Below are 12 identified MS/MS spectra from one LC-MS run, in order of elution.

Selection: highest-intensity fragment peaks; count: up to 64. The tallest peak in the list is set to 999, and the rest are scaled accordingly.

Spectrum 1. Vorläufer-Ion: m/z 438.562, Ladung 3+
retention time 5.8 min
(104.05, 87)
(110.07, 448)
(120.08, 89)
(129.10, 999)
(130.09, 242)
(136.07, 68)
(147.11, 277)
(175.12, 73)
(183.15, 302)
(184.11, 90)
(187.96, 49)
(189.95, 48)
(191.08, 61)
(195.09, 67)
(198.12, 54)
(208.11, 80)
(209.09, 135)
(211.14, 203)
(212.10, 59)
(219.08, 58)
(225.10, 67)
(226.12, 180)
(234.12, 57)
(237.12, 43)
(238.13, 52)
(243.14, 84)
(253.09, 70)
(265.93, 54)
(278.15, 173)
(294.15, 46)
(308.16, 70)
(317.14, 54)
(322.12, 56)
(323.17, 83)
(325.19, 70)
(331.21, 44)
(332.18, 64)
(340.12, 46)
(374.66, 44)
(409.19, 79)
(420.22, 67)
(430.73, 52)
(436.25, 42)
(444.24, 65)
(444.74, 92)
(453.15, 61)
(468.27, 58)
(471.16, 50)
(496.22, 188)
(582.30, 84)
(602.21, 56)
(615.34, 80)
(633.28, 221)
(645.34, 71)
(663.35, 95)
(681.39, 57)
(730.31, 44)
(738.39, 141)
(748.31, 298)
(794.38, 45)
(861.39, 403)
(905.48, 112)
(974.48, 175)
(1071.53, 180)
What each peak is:
- 147.11: y1
- 278.15: y2
- 409.19: y3
- 496.22: y4
- 633.28: y5
- 317.14: y5^2
- 748.31: y6
- 374.66: y6^2
- 861.39: y7
- 974.48: y8
- 1071.53: y9
- 243.14: b2
- 681.39: b6
- 905.48: b8
- 129.10: y1-18
- 130.09: y1-17
- 730.31: y6-18
- 226.12: b2-17
- 323.17: b3-17
- 436.25: b4-17
- 444.24: b8-18^2
- 444.74: b8-17^2
- 183.15: int. PL-28
- 184.11: int. NP-28
- 211.14: int. PL
- 212.10: int. NP
- 219.08: int. SM
- 225.10: int. HS
- 253.09: int. DH
- 322.12: int. DHS-18
- 325.19: int. NPL
- 340.12: int. DHS
- 471.16: int. DHSM
- 663.35: int. PLIDHS
- 104.05: imm. M
- 110.07: imm. H
Suggested sequence: KNPLIDHSMMK - 0.99
Matched intensity: 76%

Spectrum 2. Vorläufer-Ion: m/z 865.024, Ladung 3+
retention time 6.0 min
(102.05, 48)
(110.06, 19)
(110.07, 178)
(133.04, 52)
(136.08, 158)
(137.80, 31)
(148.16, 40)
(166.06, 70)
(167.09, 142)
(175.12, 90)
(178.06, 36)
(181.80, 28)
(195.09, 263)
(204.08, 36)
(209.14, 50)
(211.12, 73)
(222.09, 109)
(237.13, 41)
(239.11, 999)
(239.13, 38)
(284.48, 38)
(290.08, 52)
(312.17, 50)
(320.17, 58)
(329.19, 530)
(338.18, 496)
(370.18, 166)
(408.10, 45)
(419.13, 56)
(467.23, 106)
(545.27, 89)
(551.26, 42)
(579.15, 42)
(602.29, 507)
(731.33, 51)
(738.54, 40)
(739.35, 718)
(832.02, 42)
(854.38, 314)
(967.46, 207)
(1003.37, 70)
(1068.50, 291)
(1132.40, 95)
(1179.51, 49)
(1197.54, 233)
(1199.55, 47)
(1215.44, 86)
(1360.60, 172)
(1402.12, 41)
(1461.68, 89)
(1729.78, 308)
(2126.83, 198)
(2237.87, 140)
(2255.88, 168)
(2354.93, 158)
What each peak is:
- 175.12: y1
- 329.19: y3
- 545.27: y5
- 602.29: y6
- 739.35: y7
- 370.18: y7^2
- 854.38: y8
- 967.46: y9
- 1068.50: y10
- 1197.54: y11
- 1360.60: y12
- 1461.68: y13
- 731.33: y13^2
- 2126.83: y18
- 2255.88: y19
- 2354.93: y20
- 239.11: b2
- 338.18: b3
- 467.23: b4
- 1003.37: b8
- 1132.40: b9
- 312.17: y3-17
- 2237.87: y19-18
- 320.17: b3-18
- 1215.44: b10-18
- 211.12: a2
- 167.09: int. HG-28
- 195.09: int. HG
- 209.14: int. HV-28
- 237.13: int. HV
- 290.08: int. C(+57.02)E
- 408.10: int. SC(+57.02)C(+57.02)
- 419.13: int. C(+57.02)EE
- 102.05: imm. E
- 110.07: imm. H
- 133.04: imm. C(cam)
- 136.08: imm. Y
Suggested sequence: THVESC(+57.02)C(+57.02)EETYETLDHGSEPGR - 0.99
Matched intensity: 87%

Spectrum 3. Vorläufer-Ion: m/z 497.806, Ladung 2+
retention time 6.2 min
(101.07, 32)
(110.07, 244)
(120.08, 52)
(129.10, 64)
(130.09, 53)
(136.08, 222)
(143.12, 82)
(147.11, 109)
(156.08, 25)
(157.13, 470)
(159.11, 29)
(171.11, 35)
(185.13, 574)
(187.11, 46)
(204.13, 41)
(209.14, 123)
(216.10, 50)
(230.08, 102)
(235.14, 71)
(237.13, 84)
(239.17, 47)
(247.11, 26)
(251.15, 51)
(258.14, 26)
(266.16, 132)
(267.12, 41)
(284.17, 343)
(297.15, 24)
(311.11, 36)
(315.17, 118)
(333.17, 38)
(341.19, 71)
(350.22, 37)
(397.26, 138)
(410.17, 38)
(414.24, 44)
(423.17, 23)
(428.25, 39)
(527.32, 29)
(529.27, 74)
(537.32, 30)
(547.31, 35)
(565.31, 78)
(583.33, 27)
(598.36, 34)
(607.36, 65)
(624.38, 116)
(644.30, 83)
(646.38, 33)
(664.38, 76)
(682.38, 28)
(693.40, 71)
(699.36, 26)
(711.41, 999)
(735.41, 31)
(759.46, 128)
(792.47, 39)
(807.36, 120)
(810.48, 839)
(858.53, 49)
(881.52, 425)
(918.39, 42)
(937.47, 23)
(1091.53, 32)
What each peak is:
- 147.11: y1
- 284.17: y2
- 397.26: y3
- 624.38: y5
- 711.41: y6
- 810.48: y7
- 881.52: y8
- 185.13: b2
- 598.36: b6
- 129.10: y1-18
- 130.09: y1-17
- 266.16: y2-18
- 607.36: y5-17
- 693.40: y6-18
- 792.47: y7-18
- 157.13: a2
- 143.12: int. AV-28
- 159.11: int. VS-28
- 171.11: int. AV
- 187.11: int. VS
- 216.10: int. SQ
- 251.15: int. IH
- 258.14: int. AVS
- 297.15: int. VSQ-18
- 315.17: int. VSQ
- 350.22: int. VIH
- 414.24: int. VSQV
- 428.25: int. SQVI
- 101.07: imm. Q
- 110.07: imm. H
Suggested sequence: LAVSQVIHK - 0.99
Matched intensity: 73%

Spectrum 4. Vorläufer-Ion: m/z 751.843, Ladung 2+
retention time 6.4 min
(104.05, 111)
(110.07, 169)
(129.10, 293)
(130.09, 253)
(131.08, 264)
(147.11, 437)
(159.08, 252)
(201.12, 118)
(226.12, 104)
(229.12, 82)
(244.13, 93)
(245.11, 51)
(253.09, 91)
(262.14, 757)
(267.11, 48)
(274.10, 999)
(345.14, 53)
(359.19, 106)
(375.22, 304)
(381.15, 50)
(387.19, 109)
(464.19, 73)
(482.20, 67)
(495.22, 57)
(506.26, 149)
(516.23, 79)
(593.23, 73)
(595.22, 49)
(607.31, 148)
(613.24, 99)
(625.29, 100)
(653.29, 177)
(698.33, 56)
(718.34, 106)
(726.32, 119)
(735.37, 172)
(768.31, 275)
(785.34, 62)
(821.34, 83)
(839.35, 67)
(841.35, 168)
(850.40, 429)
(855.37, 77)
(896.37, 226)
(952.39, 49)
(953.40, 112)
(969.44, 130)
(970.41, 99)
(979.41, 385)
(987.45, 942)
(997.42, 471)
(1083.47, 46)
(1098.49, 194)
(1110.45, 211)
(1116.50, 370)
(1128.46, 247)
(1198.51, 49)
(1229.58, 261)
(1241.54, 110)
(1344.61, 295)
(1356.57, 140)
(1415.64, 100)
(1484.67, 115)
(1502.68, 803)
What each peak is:
- 147.11: y1
- 262.14: y2
- 375.22: y3
- 506.26: y4
- 607.31: y5
- 735.37: y6
- 850.40: y7
- 987.45: y8
- 1116.50: y9
- 1229.58: y10
- 1344.61: y11
- 1415.64: y12
- 159.08: b2
- 274.10: b3
- 387.19: b4
- 516.23: b5
- 653.29: b6
- 768.31: b7
- 896.37: b8
- 997.42: b9
- 1128.46: b10
- 1241.54: b11
- 1356.57: b12
- 129.10: y1-18
- 130.09: y1-17
- 244.13: y2-18
- 245.11: y2-17
- 718.34: y6-17
- 969.44: y8-18
- 1098.49: y9-18
- 979.41: b9-18
- 1110.45: b10-18
- 131.08: a2
- 359.19: a4
- 625.29: a6
- 1502.68: p
- 201.12: int. DL-28
- 229.12: int. DL
- 253.09: int. HD
- 267.11: int. EH
- 345.14: int. DQT
- 381.15: int. HDQ
- 482.20: int. HDQT
- 495.22: int. DLEH
- 104.05: imm. M
- 110.07: imm. H
Suggested sequence: SADLEHDQTMLDK - 0.99
Matched intensity: 88%

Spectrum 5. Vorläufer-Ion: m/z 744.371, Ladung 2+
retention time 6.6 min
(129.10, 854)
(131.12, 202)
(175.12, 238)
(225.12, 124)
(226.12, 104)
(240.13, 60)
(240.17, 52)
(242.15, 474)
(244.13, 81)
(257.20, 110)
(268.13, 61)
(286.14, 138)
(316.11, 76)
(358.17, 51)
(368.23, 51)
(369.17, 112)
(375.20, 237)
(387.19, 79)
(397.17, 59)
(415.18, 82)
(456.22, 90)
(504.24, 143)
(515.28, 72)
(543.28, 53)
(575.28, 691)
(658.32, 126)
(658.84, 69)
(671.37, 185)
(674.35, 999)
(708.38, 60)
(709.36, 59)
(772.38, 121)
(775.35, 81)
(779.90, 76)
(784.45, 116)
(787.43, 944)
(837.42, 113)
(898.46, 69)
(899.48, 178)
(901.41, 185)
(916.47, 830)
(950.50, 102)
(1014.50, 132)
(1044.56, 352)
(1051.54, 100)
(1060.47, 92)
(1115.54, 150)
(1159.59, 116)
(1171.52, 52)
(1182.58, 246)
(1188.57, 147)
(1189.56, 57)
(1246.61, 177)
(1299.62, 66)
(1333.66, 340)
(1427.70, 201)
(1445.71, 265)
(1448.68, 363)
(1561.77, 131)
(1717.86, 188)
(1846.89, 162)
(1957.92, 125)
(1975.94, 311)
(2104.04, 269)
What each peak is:
- 658.32: y5
- 772.38: y6
- 901.41: y7
- 1014.50: y8
- 1115.54: y9
- 1246.61: y10
- 242.15: b2
- 129.10: y1-18
- 708.38: y6-64
- 837.42: y7-64
- 950.50: y8-64
- 1051.54: y9-64
- 1182.58: y10-64
- 225.12: b2-17
- 456.22: b4-18
Suggested sequence: LQMTIENM(+15.99)NHLK - 0.90
Matched intensity: 24%

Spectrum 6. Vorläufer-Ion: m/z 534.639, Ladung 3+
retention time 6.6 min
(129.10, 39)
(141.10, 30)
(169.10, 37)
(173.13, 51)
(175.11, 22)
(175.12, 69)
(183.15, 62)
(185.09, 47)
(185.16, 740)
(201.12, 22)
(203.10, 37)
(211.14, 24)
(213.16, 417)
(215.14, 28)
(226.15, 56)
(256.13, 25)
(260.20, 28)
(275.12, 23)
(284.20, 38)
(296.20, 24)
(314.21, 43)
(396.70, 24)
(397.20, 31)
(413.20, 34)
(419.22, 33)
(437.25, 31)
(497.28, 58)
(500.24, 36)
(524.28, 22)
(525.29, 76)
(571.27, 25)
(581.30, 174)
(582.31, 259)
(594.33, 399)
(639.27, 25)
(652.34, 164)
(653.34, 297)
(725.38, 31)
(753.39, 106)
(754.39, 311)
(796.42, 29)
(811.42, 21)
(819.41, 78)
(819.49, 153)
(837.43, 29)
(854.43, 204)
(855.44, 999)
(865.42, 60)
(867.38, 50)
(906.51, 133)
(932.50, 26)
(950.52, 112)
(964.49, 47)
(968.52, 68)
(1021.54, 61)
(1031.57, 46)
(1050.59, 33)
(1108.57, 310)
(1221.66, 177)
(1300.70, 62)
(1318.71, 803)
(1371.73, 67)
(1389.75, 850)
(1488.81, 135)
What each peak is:
- 175.12: y1
- 497.28: y4
- 594.33: y5
- 906.51: y8
- 1021.54: y9
- 1108.57: y10
- 1221.66: y11
- 1318.71: y12
- 1389.75: y13
- 1488.81: y14
- 213.16: b2
- 284.20: b3
- 1300.70: y12-18
- 1371.73: y13-18
- 185.16: a2
- 141.10: int. AP-28
- 169.10: int. AP
- 173.13: int. IS-28
- 183.15: int. PI-28
- 185.09: int. SP
- 201.12: int. IS
- 211.14: int. PI
- 226.15: int. PK
- 413.20: int. PISD
- 500.24: int. PISDS
Suggested sequence: IVAPISDSPKPPPQR - 0.99
Matched intensity: 55%

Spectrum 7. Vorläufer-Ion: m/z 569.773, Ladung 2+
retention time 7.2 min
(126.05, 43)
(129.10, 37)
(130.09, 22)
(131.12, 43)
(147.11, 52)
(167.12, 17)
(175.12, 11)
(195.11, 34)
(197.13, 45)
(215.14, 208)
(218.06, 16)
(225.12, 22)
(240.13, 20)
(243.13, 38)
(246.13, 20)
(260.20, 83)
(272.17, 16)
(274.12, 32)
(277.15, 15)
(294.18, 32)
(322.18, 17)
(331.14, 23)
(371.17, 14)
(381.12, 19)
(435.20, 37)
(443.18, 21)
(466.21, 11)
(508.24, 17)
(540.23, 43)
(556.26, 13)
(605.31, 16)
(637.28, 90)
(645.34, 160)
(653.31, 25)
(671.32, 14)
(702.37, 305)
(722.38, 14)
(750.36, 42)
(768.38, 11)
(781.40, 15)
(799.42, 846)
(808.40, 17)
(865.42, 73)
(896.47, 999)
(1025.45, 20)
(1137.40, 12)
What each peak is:
- 147.11: y1
- 435.20: y3
- 645.34: y5
- 808.40: y6
- 865.42: y7
- 1025.45: y8
- 274.12: b2
- 331.14: b3
- 129.10: y1-18
- 130.09: y1-17
- 246.13: a2
Suggested sequence: LC(+57.02)GYPLC(+57.02)QK - 0.90
Matched intensity: 13%

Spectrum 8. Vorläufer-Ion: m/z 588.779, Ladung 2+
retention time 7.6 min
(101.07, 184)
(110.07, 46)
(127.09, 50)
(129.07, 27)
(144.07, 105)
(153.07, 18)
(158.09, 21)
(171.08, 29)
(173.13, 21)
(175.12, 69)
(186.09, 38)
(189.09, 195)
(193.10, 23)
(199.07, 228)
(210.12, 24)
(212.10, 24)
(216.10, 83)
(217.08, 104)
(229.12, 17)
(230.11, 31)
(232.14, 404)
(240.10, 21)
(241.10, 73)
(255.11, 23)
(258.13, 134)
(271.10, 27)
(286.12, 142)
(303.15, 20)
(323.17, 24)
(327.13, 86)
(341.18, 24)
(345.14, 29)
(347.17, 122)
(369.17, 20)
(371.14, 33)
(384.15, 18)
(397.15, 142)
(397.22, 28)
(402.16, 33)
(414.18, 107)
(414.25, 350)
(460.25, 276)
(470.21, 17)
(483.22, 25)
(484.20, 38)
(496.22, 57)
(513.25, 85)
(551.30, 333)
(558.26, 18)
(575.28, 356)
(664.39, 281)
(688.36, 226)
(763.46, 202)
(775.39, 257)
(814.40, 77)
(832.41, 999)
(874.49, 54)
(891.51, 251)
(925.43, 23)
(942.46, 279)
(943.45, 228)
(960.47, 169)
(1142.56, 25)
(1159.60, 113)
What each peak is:
- 175.12: y1
- 232.14: y2
- 347.17: y3
- 460.25: y4
- 575.28: y5
- 688.36: y6
- 775.39: y7
- 832.41: y8
- 960.47: y9
- 217.08: b2
- 345.14: b3
- 402.16: b4
- 158.09: y1-17
- 814.40: y8-18
- 942.46: y9-18
- 943.45: y9-17
- 199.07: b2-18
- 327.13: b3-18
- 384.15: b4-18
- 189.09: a2
- 186.09: int. QG
- 212.10: int. TQ-18
- 229.12: int. LD
- 230.11: int. TQ
- 101.07: imm. Q
Suggested sequence: DTQGSLDLDGR - 0.99
Matched intensity: 59%

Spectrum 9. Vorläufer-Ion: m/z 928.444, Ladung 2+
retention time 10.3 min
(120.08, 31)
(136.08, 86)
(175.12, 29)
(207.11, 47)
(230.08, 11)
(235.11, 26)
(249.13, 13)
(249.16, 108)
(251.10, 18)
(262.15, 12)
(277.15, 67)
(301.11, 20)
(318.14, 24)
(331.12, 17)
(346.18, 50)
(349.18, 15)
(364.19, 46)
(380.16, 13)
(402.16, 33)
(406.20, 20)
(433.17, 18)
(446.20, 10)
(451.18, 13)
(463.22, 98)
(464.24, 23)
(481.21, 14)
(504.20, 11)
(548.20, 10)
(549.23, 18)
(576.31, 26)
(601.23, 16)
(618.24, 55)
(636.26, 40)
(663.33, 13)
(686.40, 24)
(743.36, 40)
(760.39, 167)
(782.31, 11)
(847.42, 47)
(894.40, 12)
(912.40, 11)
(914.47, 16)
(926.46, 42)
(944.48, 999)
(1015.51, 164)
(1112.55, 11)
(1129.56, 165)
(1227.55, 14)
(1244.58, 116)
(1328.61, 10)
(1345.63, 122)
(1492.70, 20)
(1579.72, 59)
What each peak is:
- 175.12: y1
- 262.15: y2
- 349.18: y3
- 406.20: y4
- 463.22: y5
- 576.31: y6
- 663.33: y7
- 760.39: y8
- 847.42: y9
- 944.48: y10
- 1015.51: y11
- 1129.56: y12
- 1244.58: y13
- 1345.63: y14
- 1492.70: y15
- 1579.72: y16
- 277.15: b2
- 364.19: b3
- 912.40: b8
- 446.20: y5-17
- 743.36: y8-17
- 926.46: y10-18
- 1227.55: y13-17
- 1328.61: y14-17
- 346.18: b3-18
- 894.40: b8-18
- 249.16: a2
- 207.11: int. SF-28
- 230.08: int. DN
- 235.11: int. SF
- 251.10: int. YS
- 301.11: int. DNA
- 331.12: int. TDN
- 402.16: int. TDNA
- 120.08: imm. F
- 136.08: imm. Y
Suggested sequence: IYSFTDNAPSPSIGGSSR - 0.99
Matched intensity: 89%

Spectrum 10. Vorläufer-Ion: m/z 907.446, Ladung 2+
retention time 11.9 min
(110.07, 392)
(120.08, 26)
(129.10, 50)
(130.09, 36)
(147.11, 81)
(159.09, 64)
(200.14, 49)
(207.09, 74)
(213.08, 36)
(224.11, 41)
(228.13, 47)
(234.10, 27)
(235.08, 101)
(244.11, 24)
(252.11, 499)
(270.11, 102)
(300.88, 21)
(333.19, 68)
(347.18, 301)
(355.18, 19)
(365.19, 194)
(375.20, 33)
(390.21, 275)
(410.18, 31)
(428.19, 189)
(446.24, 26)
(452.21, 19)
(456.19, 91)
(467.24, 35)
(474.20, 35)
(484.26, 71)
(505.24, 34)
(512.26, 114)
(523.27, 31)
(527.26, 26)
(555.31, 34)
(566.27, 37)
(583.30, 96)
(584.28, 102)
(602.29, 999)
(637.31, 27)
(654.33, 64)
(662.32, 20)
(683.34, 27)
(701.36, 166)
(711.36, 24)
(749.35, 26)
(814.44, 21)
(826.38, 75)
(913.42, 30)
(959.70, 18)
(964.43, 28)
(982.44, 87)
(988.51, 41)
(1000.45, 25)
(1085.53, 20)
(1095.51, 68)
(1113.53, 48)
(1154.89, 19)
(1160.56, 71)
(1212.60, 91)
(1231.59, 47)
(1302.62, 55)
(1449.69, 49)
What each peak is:
- 147.11: y1
- 333.19: y2
- 390.21: y3
- 505.24: y4
- 602.29: y5
- 701.36: y6
- 814.44: y7
- 988.51: y9
- 1160.56: y11
- 1231.59: y12
- 1302.62: y13
- 1449.69: y14
- 252.11: b2
- 365.19: b3
- 512.26: b4
- 583.30: b5
- 654.33: b6
- 711.36: b7
- 826.38: b8
- 913.42: b9
- 1000.45: b10
- 1113.53: b11
- 1212.60: b12
- 129.10: y1-18
- 130.09: y1-17
- 584.28: y5-18
- 683.34: y6-18
- 1085.53: y10-18
- 234.10: b2-18
- 235.08: b2-17
- 347.18: b3-18
- 566.27: b5-17
- 637.31: b6-17
- 982.44: b10-18
- 1095.51: b11-18
- 224.11: a2
- 484.26: a4
- 200.14: int. NL-28
- 213.08: int. PD
- 228.13: int. NL
- 244.11: int. GW
- 270.11: int. PDG
- 375.20: int. NLF
- 446.24: int. NLFA
- 456.19: int. PDGW
- 110.07: imm. H
- 120.08: imm. F
- 159.09: imm. W
Suggested sequence: HNLFAAGDSSIVPDGWK - 0.99
Matched intensity: 89%

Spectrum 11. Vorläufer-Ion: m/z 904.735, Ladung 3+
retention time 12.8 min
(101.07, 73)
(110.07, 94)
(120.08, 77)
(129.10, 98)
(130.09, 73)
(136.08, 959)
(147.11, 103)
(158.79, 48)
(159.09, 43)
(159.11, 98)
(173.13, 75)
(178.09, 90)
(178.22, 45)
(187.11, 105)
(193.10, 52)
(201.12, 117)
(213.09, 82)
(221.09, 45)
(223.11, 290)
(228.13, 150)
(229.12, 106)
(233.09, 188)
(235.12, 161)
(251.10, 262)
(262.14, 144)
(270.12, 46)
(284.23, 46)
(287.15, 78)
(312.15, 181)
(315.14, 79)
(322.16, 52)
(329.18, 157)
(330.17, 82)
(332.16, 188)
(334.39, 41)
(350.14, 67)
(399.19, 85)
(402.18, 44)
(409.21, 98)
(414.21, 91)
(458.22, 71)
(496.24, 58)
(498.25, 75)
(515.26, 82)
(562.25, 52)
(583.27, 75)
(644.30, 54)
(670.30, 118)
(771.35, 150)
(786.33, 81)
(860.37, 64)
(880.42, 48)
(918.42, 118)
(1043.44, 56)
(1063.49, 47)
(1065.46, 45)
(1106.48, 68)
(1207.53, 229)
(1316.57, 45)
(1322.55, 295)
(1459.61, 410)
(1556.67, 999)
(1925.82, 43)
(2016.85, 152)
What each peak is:
- 147.11: y1
- 262.14: y2
- 409.21: y3
- 496.24: y4
- 583.27: y5
- 670.30: y6
- 771.35: y7
- 918.42: y8
- 1106.48: y10
- 1207.53: y11
- 1322.55: y12
- 1459.61: y13
- 1556.67: y14
- 860.37: y15^2
- 251.10: b2
- 1065.46: b18^2
- 129.10: y1-18
- 130.09: y1-17
- 2016.85: y17-17
- 233.09: b2-18
- 332.16: b3-18
- 562.25: b5-18
- 223.11: a2
- 159.11: int. SV-28
- 173.13: int. TV-28
- 187.11: int. SV
- 201.12: int. TV
- 228.13: int. VQ
- 229.12: int. VE
- 235.12: int. PH
- 287.15: int. QW-28
- 312.15: int. VET-18
- 315.14: int. QW
- 329.18: int. TVQ
- 330.17: int. VET
- 350.14: int. PHD
- 414.21: int. VQW
- 458.22: int. ETVQ
- 515.26: int. TVQW
- 101.07: imm. Q
- 110.07: imm. H
- 120.08: imm. F
- 136.08: imm. Y
- 159.09: imm. W
Suggested sequence: YSVETVQWYPHDTGMFTSSSFDK - 0.99
Matched intensity: 87%

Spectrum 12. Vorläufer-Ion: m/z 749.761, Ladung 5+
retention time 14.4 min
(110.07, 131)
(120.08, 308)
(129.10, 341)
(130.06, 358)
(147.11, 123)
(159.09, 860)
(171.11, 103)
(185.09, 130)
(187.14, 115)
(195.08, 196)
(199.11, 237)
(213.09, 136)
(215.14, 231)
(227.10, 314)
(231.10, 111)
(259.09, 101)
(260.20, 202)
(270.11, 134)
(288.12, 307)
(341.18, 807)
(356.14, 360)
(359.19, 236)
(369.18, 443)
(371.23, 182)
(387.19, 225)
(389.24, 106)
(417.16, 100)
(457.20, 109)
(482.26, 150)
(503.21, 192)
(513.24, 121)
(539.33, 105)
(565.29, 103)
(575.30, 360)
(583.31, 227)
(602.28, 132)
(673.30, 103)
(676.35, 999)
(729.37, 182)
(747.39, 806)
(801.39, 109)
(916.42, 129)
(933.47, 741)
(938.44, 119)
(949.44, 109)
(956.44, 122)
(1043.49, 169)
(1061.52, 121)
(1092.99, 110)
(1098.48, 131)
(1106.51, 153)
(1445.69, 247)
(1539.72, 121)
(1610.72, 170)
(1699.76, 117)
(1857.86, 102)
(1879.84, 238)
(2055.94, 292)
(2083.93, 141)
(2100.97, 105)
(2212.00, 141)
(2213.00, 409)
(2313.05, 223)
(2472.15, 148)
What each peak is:
- 147.11: y1
- 260.20: y2
- 389.24: y3
- 575.30: y5
- 676.35: y6
- 747.39: y7
- 933.47: y8
- 1061.52: y9
- 1445.69: y12
- 1879.84: y15
- 2472.15: y21
- 231.10: b2
- 288.12: b3
- 387.19: b4
- 129.10: y1-18
- 371.23: y3-18
- 729.37: y7-18
- 1106.51: y18-17^2
- 213.09: b2-18
- 270.11: b3-18
- 369.18: b4-18
- 482.26: b5-18
- 583.31: b6-18
- 938.44: b9-18
- 359.19: a4
- 171.11: int. VA
- 187.14: int. IT-28
- 199.11: int. TP
- 215.14: int. IT
- 227.10: int. PE
- 259.09: int. EE
- 356.14: int. PEE
- 417.16: int. TGEE
- 503.21: int. PEEF
- 513.24: int. PTWQ
- 602.28: int. PEEFV
- 110.07: imm. H
- 120.08: imm. F
- 159.09: imm. W
Suggested sequence: ETGVITPEEFVAAGDHLVHHC(+57.02)PTWQWATGEELK - 0.90
Matched intensity: 69%

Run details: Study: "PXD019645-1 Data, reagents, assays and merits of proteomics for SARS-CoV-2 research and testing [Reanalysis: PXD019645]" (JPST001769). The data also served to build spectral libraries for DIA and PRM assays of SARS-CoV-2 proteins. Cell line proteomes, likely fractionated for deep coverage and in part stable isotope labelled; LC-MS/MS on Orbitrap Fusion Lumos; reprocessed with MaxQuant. Proteins were cut into peptides with trypsin. Mass spectrometer: Orbitrap Fusion Lumos.